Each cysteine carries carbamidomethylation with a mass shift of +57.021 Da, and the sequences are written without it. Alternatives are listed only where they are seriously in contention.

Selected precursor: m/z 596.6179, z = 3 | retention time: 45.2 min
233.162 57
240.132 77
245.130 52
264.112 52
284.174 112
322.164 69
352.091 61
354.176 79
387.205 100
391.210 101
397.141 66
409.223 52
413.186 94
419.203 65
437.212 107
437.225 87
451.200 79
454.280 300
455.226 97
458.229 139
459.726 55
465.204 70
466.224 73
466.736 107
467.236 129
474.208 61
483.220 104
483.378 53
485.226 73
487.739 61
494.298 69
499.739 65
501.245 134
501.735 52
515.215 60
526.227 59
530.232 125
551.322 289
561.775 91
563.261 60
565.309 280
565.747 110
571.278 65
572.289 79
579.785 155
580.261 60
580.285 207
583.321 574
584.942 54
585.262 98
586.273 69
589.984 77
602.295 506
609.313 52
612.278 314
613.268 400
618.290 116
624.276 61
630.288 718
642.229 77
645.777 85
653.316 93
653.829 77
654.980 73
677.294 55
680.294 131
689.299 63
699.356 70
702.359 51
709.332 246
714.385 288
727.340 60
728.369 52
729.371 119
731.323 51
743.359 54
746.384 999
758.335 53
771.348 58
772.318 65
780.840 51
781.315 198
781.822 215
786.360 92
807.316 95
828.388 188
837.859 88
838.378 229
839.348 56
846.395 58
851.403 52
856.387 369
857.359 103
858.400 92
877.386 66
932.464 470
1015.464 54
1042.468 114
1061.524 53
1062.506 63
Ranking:
#1 (pyro)-EKNEFPEWYEGLHK, speculative, 35%
Neutral mass: 1786.832 Da
Fragment matches:
ion	m/z
b2	240.13
internal FP	245.13
y2	284.17
b3	354.18
internal PEW	413.19
internal EGLH	437.21
y4	454.28
a4	455.23
y7-NH3²⁺	458.23
b4-H2O	465.20
y7²⁺	466.74
b4	483.22
y5-H2O	565.31
y9-NH3²⁺	571.28
y9²⁺	579.79
y9²⁺ 13C	580.29
y5	583.32
a5	602.30
b5-H2O	612.28
b5-NH3	613.27
b5	630.29
y10²⁺	653.32
b6-H2O	709.33
b6	727.34
y6-H2O	728.37
y6-NH3	729.37
y6	746.38
a7	828.39
b7-H2O	838.38
b7-NH3	839.35
b7	856.39
y7	932.46
b8	1042.47
y8	1061.52

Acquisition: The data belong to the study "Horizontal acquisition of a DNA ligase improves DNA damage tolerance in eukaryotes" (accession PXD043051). Species sampled: Adineta vaga. Enzyme: trypsin. The measurements were made on timsTOF Pro.